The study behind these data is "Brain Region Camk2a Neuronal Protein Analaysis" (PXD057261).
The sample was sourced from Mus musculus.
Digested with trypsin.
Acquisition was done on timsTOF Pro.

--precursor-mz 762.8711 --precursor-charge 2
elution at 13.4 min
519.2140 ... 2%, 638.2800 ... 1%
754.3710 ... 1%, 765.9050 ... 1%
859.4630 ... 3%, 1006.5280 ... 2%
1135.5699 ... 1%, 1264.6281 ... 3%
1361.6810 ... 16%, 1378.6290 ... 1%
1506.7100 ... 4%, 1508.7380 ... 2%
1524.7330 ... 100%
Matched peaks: y(7) (859.46), y(8) +F (1006.53), y(9) +E (1135.57), y(10) +E (1264.63), y(11) +P (1361.68), b(4) (519.21), b(11) (1378.63), p-NH3++ (754.37), p (1524.73)
Match: YPEEFALRDQEK
Reliability: very high
Also possible: none close
PTMs: none; Elemental formula: C68H101N17O23; Mass error: +1.3 ppm; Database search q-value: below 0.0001; Neutral mass: 1523.728 Da; Order not shown by the fragments: A6-E11